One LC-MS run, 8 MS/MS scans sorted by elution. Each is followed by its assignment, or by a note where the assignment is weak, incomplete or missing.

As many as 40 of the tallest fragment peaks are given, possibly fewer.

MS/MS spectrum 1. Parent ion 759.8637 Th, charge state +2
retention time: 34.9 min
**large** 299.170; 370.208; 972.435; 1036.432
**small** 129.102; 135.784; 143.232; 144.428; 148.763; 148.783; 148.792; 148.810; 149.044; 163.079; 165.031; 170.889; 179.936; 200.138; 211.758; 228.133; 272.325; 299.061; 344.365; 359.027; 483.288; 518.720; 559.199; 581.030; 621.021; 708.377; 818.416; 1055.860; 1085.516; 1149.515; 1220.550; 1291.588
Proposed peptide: (cam)-VAAALPGM(ox)ESTQDR
Probability correct: 0.20
Not ruled out: (cam)-VAAALP(ox)GMESTQDR (confidence 0.15)
Interpreted peaks for the leading candidate: a1+ = 129.102 | a2+ = 200.138 | b2+ = 228.133 | b3+ = 299.170 | b4+ = 370.208 | b5+ = 483.288 | y9++ = 518.720 | y9-CH4SO+ = 972.435 | y9+ = 1036.432 | y10-CH4SO+ = 1085.516 | y10+ = 1149.515 | y11+ = 1220.550 | y12+ = 1291.588

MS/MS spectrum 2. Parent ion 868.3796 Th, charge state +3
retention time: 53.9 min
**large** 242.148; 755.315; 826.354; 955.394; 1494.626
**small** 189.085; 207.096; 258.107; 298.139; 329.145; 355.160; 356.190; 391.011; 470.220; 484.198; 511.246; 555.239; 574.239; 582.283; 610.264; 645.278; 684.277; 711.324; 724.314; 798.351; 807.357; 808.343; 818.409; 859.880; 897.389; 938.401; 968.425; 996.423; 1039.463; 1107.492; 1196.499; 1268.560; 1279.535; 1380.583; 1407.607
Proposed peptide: EAPAEGEAAEPGSPTAAEGEAASAASSTS
Probability correct: 0.90
Not ruled out: -
Precursor error: +0.6 ppm; Cleavages seen: 10 of 28
Interpreted peaks: y2-H2O+ = 189.085 | y2+ = 207.096 | AEG internal = 258.107 | b3+ = 298.139 | GEAA internal = 329.145 | PAEG internal = 355.160 | PTAAE internal = 470.220 | PAEGE internal = 484.198 | PGSPTA internal = 511.246 | b6+ = 555.239 | y7+ = 610.264 | b7+ = 684.277 | b8+ = 755.315 | b9-H2O+ = 808.343 | b9+ = 826.354 | y11+ = 938.401 | b10+ = 955.394 | b13+ = 1196.499 | y16+ = 1407.607

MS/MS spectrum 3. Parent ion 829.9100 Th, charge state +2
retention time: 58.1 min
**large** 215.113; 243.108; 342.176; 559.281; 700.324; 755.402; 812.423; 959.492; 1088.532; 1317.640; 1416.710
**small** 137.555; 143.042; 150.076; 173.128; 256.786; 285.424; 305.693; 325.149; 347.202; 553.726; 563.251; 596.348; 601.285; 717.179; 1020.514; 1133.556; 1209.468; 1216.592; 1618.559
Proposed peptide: (cam)-NAVTQEFGPVPDTAR
Probability correct: 0.65
Not ruled out: -
Interpreted peaks: a2+ = 215.113 | b2+ = 243.108 | b3-NH3+ = 325.149 | b3+ = 342.176 | y3+ = 347.202 | y5+ = 559.281 | b6+ = 700.324 | y7+ = 755.402 | y8+ = 812.423 | y9+ = 959.492 | y10+ = 1088.532 | y11+ = 1216.592 | y12+ = 1317.640 | y13+ = 1416.710

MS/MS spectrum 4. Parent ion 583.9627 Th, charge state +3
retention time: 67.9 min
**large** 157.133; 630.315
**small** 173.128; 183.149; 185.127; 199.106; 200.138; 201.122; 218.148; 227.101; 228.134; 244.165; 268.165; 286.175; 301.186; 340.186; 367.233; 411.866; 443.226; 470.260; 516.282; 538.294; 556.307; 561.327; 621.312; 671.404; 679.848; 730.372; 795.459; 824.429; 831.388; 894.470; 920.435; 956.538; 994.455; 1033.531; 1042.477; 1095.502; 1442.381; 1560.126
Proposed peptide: (cam)-GINTLVTYDM(ox)VPEPK
Probability correct: 0.70
Not ruled out: -
Interpreted peaks: a2+ = 200.138 | b2+ = 228.134 | y2+ = 244.165 | b4+ = 443.226 | y4+ = 470.260 | b5-H2O+ = 538.294 | b5+ = 556.307 | y7+ = 831.388 | y8+ = 994.455 | y9+ = 1095.502

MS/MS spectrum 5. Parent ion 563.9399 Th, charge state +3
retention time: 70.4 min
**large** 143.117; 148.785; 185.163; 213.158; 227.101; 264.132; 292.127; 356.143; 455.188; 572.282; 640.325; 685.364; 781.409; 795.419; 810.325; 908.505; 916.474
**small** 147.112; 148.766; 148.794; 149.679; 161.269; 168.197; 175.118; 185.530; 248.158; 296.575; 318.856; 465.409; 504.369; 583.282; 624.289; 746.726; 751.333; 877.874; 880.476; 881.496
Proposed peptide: (cam)-SFYPEEVSSM(ox)VLTK
Probability correct: 0.40
Not ruled out: -
Interpreted peaks: y1+ = 147.112 | y2+ = 248.158 | a2+ = 264.132 | b2+ = 292.127 | PEE internal = 356.143 | b3+ = 455.188 | y7+ = 781.409 | b6+ = 810.325 | y8+ = 880.476

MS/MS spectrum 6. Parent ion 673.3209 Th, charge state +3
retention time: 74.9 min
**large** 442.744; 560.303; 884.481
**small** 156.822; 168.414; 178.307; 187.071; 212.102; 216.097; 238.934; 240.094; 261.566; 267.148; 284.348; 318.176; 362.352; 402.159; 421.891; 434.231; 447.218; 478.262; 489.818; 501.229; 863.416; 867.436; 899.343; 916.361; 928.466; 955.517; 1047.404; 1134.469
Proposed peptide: DATNVGDEGGFAPNILENK(cam)
Probability correct: 0.25
Not ruled out: DATNVGDEGGFAPNILE(cam)NK (confidence 0.05)
Interpreted peaks for the leading candidate: b2+ = 187.071 | PN internal = 212.102 | TN internal = 216.097 | y2+ = 318.176 | b4+ = 402.159 | y7-NH3++ = 434.231 | y7++ = 442.744 | y3+ = 447.218 | y8++ = 478.262 | b5+ = 501.229 | y4+ = 560.303 | y7+ = 884.481 | b10-NH3+ = 899.343 | b10+ = 916.361 | y8+ = 955.517 | b12+ = 1134.469

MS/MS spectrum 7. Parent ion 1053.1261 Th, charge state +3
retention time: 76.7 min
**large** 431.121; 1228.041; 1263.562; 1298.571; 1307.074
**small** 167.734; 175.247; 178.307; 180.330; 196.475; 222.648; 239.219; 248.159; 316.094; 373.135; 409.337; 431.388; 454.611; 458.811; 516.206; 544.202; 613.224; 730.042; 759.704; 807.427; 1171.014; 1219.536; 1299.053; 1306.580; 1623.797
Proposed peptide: QGMDLSANQDEETDQ(deam)ETFQLEIDRDTK
Probability correct: 0.25
Not ruled out: QGMDLSANQDEETDQETFQ(deam)LEIDRDTK (confidence 0.20); QGMDLSANQ(deam)DEETDQETFQLEIDRDTK (confidence 0.05)
Interpreted peaks for the leading candidate: y2+ = 248.159 | QDE internal = 373.135 | y19++ = 1171.014 | y20-NH3++ = 1219.536 | y20++ = 1228.041 | y21++ = 1263.562 | y22-NH3++ = 1298.571 | y22++ = 1307.074 | y13+ = 1623.797

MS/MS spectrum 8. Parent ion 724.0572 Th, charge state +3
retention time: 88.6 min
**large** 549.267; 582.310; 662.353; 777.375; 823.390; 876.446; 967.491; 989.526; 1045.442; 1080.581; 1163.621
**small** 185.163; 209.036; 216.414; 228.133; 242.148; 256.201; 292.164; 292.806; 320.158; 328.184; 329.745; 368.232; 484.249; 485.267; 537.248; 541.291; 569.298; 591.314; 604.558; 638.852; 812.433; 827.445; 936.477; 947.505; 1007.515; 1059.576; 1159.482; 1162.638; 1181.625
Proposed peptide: (cam)-VYSPHVLNLTLVDLPGM(ox)TK
Probability correct: 0.20
Not ruled out: (cam)-VYSPHVLNLTLVDLP(ox)GMTK (confidence 0.10)
Interpreted peaks for the leading candidate: LN internal = 228.133 | a2+ = 292.164 | b2+ = 320.158 | LVD internal = 328.184 | b8++ = 484.249 | y5-CH4SO+ = 485.267 | y5+ = 549.267 | b10-H2O++ = 582.310 | b10++ = 591.314 | b11-H2O++ = 638.852 | y6+ = 662.353 | y7+ = 777.375 | y8+ = 876.446 | b8+ = 967.491 | y9+ = 989.526 | b9+ = 1080.581 | b10-H2O+ = 1163.621 | b10+ = 1181.625

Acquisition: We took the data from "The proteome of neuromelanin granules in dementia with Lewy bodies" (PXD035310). The sample is from Homo sapiens. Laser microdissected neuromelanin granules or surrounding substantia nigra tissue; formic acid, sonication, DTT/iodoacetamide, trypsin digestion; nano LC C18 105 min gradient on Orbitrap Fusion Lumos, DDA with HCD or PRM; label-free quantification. Digested with trypsin. Tandem mass spectra were obtained on Orbitrap Fusion Lumos by means of HCD fragmentation.